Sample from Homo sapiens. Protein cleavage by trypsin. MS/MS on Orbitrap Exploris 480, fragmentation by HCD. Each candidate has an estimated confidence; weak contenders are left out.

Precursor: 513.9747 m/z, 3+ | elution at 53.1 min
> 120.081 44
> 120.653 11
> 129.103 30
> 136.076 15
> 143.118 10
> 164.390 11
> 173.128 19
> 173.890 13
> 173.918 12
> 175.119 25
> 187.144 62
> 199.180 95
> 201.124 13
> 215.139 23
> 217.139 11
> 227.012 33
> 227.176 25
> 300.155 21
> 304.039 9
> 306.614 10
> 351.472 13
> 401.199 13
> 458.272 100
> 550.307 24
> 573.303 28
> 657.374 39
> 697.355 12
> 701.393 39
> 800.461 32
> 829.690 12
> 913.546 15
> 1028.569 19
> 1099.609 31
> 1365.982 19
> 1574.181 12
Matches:
1) IITLADIVKDPVSR - 99%
Modifications: none; Formula: C69H122N18O21; Calculated monoisotopic mass: 1538.9032 Da; Precursor error: -0.6 ppm; Cleavages seen: 9 of 13; Termini: one end was not made by the enzyme
Fragment matches:
> 120.081 44 (unknown)
> 120.653 11 (unknown)
> 129.103 30 (unknown)
> 136.076 15 (unknown)
> 143.118 10 (unknown)
> 164.390 11 (unknown)
> 173.128 19 (unknown)
> 173.890 13 (unknown)
> 173.918 12 (unknown)
> 175.119 25 (y1)
> 187.144 62 (IT-CO internal)
> 199.180 95 (a2)
> 201.124 13 (unknown)
> 215.139 23 (IT internal)
> 217.139 11 (unknown)
> 227.012 33 (unknown)
> 227.176 25 (b2)
> 300.155 21 (LAD internal)
> 304.039 9 (unknown)
> 306.614 10 (unknown)
> 351.472 13 (unknown)
> 401.199 13 (unknown)
> 458.272 100 (y4)
> 550.307 24 (y10++)
> 573.303 28 (y5)
> 657.374 39 (y12++)
> 697.355 12 (unknown)
> 701.393 39 (y6)
> 800.461 32 (y7)
> 829.690 12 (unknown)
> 913.546 15 (y8)
> 1028.569 19 (y9)
> 1099.609 31 (y10)
> 1365.982 19 (unknown)
> 1574.181 12 (unknown)